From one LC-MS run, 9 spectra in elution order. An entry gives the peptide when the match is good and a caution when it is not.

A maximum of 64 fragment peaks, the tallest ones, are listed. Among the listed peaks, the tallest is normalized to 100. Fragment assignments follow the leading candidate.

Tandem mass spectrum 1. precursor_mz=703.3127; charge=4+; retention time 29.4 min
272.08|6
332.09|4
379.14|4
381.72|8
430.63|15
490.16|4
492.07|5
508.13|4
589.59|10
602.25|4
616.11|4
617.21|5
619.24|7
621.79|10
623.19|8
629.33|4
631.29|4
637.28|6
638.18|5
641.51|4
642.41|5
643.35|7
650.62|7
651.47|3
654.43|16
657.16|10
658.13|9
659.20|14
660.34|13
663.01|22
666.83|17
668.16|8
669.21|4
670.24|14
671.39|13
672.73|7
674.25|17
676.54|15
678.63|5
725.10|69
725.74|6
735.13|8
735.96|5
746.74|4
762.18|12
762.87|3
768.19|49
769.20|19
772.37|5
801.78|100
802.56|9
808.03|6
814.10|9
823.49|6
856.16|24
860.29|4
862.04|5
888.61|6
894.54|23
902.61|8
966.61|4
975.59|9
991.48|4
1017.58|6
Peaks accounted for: b8 (670.24) | b30-18^3 (768.19)
Top hit: GGPMGRGGYGGGGSGGGGRGGFPSGGGGGGGQQ[Deamidated]R selected as M+2 (prob. 20%); or GGPMGRGGYGGGGSGGGGRGGFPSGGGGGGGQ[Deamidated]QR selected as M+2 (prob. 20%); or GGPMGRGGYGGGGSGGGGRGGFPSGGGGGGGQQR selected as M+3 (prob. 5%)
The 1 Da shift has two readings: isotope or deamidation.

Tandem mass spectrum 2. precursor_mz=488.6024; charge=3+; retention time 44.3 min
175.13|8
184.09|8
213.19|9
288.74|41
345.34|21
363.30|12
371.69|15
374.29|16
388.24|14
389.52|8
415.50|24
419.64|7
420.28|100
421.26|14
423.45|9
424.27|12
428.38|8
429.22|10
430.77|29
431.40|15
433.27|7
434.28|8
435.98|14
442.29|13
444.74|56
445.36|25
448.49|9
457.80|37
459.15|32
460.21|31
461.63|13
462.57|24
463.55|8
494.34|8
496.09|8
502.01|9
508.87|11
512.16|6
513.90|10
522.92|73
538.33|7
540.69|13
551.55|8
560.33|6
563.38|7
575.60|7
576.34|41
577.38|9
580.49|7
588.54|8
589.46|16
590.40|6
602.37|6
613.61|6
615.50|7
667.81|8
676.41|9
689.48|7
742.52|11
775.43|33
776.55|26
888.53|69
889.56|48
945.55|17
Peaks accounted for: y1 +R (175.13) | y3 +ST (363.30) | y4 +G (420.28) | y6 +VG (576.34) | y6^2 (288.74) | y7 +L (689.48) | y7^2 (345.34) | y10^2 +DIV (508.87) | b5 (563.38) | b6 +I (676.41) | b7 +V (775.43) | b7^2 (388.24) | b8 +L (888.53) | b8^2 (444.74) | b9^2 +V (494.34) | b10^2 +G (522.92) | b11^2 +G (551.55) | b8-18^2 (435.98) | b10-18^2 (513.90) | y4+i (421.26) | b8+i (889.56)
Top hit: S[Dehydrated]QIHDIVLVGGSTR (prob. 80%); or SQIHD[Dehydrated]IVLVGGSTR (prob. 5%)
Localization is not certain.

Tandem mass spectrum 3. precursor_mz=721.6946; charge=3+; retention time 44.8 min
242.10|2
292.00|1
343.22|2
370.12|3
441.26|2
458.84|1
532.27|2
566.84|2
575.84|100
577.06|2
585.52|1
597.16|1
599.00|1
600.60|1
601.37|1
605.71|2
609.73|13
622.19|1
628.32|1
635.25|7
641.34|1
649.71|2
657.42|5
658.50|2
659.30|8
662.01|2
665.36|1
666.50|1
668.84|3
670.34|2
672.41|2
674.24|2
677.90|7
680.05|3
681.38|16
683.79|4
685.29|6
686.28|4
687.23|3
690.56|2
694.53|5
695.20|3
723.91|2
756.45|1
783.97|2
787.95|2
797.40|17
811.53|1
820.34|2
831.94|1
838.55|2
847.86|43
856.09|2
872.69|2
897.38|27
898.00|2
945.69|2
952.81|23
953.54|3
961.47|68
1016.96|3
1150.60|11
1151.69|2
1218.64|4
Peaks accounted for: y10 (1218.64) | y10^2 (609.73) | y13^2 +FEV (797.40) | y14^2 +T (847.86) | y15^2 +V (897.38) | y16^2 +Q (961.47) | b2 +LQ (242.10) | b3 +Q (370.12) | y16-18^2 or y16-17^2 (952.81)
Top hit: LQQVTFEVPTC[Propionamide]EGKEQQK (prob. 35%)

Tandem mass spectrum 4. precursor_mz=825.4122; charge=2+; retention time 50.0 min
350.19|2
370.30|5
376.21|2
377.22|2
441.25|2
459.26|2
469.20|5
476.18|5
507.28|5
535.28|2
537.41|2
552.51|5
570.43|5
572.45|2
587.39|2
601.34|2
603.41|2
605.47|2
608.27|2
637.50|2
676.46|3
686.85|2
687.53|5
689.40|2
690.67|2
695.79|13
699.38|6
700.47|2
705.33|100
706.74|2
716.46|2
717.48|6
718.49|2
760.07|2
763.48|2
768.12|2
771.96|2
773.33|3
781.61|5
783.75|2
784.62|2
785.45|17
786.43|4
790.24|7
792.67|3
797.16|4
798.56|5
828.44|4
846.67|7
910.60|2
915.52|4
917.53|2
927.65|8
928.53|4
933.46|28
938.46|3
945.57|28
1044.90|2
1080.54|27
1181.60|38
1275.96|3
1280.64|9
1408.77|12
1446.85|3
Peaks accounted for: y4 (507.28) | y5 +T (608.27) | y6 +P (705.33) | y8 +EV (933.46) | y9 +F (1080.54) | y10 +T (1181.60) | y11 +V (1280.64) | y12 +Q (1408.77) | b3 +LQQ (370.30) | b4 +V (469.20) | b5 +T (570.43) | b6 +F (717.48) | b8 +EV (945.57) | b12 (1446.85) | y8-18 (915.52) | y12-18^2 (695.79) | b5-18 (552.51) | b6-18 (699.38) | b7-18 (828.44) | b8-18 (927.65) | b6+i (718.49)
Top hit: LQQVTFEVPTC[Propionamide]EGK (prob. 70%)

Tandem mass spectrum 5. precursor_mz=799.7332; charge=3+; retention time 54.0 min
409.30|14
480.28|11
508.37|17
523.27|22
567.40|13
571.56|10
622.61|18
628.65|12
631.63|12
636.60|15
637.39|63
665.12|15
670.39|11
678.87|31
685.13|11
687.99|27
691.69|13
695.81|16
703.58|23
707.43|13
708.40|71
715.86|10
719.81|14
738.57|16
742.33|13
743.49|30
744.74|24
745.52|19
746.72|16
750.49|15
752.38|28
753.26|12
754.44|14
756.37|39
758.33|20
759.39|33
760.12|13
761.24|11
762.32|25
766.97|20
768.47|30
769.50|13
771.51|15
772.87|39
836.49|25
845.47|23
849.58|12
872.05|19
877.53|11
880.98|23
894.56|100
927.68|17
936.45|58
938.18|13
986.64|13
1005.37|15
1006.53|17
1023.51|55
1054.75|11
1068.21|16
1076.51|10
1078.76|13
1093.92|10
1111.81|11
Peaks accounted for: y3 +YAR (409.30) | y4 +N (523.27) | y5 +N (637.39) | y6 +A (708.40) | y8 +DA (894.56) | y9 +E (1023.51) | y14^2 (759.39) | y17^2 +PEQ (936.45) | y19^2 +FH (1078.76) | b6 (752.38) | b12^2 (687.99) | b15^2 +EDA (845.47) | b16^2 +A (880.98) | b17^2 +N (938.18) | b19^2 +NY (1076.51) | b6+i (753.26)
Top hit: QLFHPEQLIT[Dehydrated]GKEDAANNYAR (prob. 40%); or QLFHPE[Dehydrated]QLITGKEDAANNYAR (prob. 30%)
Localization is not certain.

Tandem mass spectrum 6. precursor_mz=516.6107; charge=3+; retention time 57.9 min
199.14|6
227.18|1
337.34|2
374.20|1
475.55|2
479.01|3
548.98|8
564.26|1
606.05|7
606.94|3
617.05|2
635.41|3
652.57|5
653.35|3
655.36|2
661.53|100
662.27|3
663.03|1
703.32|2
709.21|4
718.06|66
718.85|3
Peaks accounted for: y8^2 (475.55) | y9^2 +F (548.98) | y11^2 +QD[Dehydrated] (661.53) | y12^2 +L (718.06) | y12^3 (479.01) | b2 +LL (227.18) | b11-18^2 (635.41) | a2 (199.14)
Top hit: LLQD[Dehydrated]FFNGKELNK (prob. 25%); or LLQDFFNGKE[Dehydrated]LNK (prob. 10%)
Localization is not certain.

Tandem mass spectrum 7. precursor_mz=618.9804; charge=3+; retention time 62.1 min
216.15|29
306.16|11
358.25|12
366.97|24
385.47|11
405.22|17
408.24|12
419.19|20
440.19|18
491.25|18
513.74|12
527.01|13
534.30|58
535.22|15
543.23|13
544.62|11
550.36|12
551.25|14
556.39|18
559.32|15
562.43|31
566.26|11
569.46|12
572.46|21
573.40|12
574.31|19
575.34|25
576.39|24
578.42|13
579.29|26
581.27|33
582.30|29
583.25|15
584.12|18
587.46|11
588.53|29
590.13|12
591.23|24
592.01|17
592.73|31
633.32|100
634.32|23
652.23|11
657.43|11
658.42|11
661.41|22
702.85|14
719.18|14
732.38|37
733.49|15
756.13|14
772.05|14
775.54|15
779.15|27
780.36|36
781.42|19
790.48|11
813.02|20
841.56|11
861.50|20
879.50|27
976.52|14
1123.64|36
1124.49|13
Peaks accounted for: y2 +MR (306.16) | y3 +I (419.19) | y4 +D (534.30) | y5 +V (633.32) | y6 +V (732.38) | y7 +E (861.50) | y8 +D (976.52) | b5 (581.27) | b6 +A (652.23) | b7 +Q (780.36) | b8 +V (879.50) | b8^2 (440.19) | b10 +DE (1123.64) | b10^2 (562.43) | b12^2 +VV (661.41) | b14^2 +DI (775.54) | y4+i (535.22) | y6+i (733.49) | b7+i (781.42) | b10+i (1124.49)
Top hit: LQQT[Dehydrated]QAQVDEVVDIMR (prob. 80%)

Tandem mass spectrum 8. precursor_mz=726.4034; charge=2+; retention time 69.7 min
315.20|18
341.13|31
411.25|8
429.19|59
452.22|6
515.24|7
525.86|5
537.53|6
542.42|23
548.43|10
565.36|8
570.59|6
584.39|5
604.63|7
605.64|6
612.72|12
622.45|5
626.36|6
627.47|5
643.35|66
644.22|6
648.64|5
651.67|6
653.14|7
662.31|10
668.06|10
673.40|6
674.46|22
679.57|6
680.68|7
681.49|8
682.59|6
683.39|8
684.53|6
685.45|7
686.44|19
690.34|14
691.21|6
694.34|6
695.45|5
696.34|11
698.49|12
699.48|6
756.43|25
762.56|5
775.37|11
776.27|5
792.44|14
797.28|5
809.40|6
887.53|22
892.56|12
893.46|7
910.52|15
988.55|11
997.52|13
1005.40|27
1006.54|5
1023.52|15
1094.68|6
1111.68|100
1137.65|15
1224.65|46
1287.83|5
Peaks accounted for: none made
Top hit: no confident match

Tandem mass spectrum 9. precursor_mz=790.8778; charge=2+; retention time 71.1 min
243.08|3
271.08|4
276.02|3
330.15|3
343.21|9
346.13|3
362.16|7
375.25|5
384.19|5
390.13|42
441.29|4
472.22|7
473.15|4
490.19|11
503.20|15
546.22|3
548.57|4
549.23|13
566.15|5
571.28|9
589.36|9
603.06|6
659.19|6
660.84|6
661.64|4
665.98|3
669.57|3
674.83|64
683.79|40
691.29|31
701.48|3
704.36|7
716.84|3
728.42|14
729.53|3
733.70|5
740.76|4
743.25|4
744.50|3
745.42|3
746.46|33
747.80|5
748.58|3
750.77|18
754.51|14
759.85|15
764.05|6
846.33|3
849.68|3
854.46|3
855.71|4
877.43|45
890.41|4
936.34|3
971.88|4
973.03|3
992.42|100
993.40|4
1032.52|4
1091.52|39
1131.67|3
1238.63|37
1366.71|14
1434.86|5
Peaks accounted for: y6 (691.29) | y6^2 (346.13) | y7 +W (877.43) | y8 +D (992.42) | y9 +V (1091.52) | y9^2 (546.22) | y10 +F (1238.63) | y11 +Q (1366.71) | y11^2 (683.79) | b3 +TIQ (343.21) | b4 +F (490.19) | b5 +V (589.36) | b6 +D (704.36) | b7 +W (890.41) | y11-18^2 (674.83) | b4-18 (472.22) | b5-18 (571.28) | b8-18 (1032.52) | y8+i (993.40)
Top hit: TIQFVDWC[Carbamidomethyl]PT[Dehydrated]GFK (prob. 80%)

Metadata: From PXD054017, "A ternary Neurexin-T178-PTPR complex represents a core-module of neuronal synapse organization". Species listed for the study: Mus musculus and Rattus norvegicus. The sample: material: brain membrane fraction; treatment: affinity purification with anti-CAC1A; method: Orbitrap Elite, CID top10. Proteolytic enzyme: trypsin. For these spectra the fragmentation method was CID. Fragment tolerance: 0.5 m/z.